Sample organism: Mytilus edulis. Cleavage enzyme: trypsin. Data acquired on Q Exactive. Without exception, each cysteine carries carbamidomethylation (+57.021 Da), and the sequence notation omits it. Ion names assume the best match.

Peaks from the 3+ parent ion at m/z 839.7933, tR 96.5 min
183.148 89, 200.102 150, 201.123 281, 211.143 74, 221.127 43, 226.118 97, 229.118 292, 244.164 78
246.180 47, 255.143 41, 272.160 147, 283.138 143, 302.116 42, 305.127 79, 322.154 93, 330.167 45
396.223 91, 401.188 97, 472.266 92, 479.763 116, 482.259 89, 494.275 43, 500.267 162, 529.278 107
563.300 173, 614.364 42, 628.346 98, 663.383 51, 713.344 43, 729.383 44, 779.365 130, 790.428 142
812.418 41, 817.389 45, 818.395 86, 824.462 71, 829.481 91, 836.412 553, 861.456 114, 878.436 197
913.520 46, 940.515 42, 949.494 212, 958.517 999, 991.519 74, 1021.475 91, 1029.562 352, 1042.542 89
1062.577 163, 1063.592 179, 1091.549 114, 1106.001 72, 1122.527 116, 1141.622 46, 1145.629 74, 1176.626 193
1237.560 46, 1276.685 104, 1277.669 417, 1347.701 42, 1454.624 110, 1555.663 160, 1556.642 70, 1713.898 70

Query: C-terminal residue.
Lysine, i.e. K.

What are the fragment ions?
201.123: a2
229.118: b2
246.180: y2
272.160: internal-TGI
283.138: internal-PAN
302.116: internal-PGM[Oxidation]
330.167: b3
396.223: internal-PANI
479.763: y9^2
482.259: b5-H2O
500.267: b5
563.300: y5
790.428: y7
861.456: y8
940.515: y9-H2O
958.517: y9
1029.562: y10
1042.542: b10
1141.622: b11
1176.626: y11
1277.669: y12

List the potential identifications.
  VETGIIKPGM[Oxidation]VVTFAPANISTEVK (prob. 99%)

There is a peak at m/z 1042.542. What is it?
At m/z 1042.542: b10, corresponding to the first 10 residues (VETGIIKPGM), charge 1+.